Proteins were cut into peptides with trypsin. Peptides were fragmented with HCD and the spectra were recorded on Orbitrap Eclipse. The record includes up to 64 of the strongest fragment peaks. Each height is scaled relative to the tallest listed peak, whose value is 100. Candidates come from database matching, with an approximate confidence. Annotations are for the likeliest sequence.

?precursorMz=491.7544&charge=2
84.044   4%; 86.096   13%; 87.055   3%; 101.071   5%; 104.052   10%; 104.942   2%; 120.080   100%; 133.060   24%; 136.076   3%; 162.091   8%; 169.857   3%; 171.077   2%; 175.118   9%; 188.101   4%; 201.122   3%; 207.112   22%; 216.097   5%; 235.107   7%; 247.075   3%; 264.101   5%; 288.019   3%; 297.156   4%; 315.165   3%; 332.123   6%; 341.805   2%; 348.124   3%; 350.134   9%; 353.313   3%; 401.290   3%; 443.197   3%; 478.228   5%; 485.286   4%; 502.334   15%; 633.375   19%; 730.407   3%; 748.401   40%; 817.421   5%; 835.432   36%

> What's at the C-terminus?
Arginine, R.

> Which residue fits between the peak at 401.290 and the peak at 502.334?
Observed difference: 101.044. Matching residue: threonine (T). Residue mass: 101.048.

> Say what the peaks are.
* 120.080 = imm(F)
* 748.401 = y6
* 835.432 = y7
* 207.112 = a2
* 633.375 = y5
* 502.334 = y4
* 86.096 = imm(L/I)
* 104.052 = imm(M)
* 175.118 = y1
* 350.134 = b3
* 235.107 = b2
* 332.123 = b3-H2O
* 817.421 = y7-H2O
* 401.290 = y3
* 247.075 = int DM
* 348.124 = int DMT

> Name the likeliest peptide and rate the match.
FSDMTLLR
Confidence in the match: almost certain
Runners-up: none close

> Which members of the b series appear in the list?
b2 and b3.

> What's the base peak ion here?
Ion imm(F) is the peak at m/z 120.080: the immonium ion of phenylalanine.